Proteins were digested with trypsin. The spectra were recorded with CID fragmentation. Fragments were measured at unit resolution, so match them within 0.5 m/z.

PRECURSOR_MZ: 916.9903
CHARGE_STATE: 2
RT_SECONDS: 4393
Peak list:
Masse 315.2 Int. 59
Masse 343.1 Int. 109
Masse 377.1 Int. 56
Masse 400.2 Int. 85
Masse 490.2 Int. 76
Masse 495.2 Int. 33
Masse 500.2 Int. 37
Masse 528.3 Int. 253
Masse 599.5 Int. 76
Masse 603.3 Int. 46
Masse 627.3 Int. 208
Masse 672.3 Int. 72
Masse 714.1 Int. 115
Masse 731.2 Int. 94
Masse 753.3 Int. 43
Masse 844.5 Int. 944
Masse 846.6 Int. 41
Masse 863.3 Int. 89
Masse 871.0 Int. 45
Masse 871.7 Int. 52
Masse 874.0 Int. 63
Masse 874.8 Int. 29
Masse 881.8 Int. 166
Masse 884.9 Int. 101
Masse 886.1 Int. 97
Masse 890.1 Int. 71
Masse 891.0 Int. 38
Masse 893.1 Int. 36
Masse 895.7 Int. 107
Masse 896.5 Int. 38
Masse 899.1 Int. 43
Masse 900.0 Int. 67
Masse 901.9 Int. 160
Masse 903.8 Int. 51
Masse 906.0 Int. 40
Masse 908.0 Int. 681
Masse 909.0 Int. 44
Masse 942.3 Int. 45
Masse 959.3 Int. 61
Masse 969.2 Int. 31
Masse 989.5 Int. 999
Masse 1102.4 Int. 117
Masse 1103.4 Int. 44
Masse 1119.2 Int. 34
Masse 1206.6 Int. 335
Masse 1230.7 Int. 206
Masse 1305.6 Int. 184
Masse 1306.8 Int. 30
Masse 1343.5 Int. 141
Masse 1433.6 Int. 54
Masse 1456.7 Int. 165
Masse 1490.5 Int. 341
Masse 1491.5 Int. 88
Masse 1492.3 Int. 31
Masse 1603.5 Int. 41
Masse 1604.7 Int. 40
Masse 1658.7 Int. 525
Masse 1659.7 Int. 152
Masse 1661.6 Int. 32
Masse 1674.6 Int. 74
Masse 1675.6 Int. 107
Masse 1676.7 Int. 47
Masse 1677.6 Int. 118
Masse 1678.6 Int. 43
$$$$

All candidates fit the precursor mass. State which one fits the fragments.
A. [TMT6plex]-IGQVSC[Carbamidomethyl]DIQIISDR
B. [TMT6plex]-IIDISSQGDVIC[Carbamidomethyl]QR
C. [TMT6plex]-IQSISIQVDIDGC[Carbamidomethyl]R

Choice A ([TMT6plex]-IGQVSC[Carbamidomethyl]DIQIISDR). Totals of matched b and y ions: 23 for A, 3 for B and 4 for C.

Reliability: confident, 99%
Marked peaks:
315.2  a1
343.1  b1
377.1  y3
400.2  b2
490.2  y4
500.2  a3
528.3  b3
599.5  a4
603.3  y5
627.3  b4
714.1  b5 or y6-NH3
731.2  y6
844.5  y7
908.0  prec-H2O++
942.3  y8-NH3
959.3  y8
989.5  b7
1102.4  b8
1103.4  b8 M+1
1206.6  y10
1230.7  b9
1305.6  y11
1306.8  y11 M+1
1343.5  b10
1433.6  y12
1456.7  b11
1490.5  y13
1491.5  y13 M+1
1658.7  b13
1659.7  b13 M+1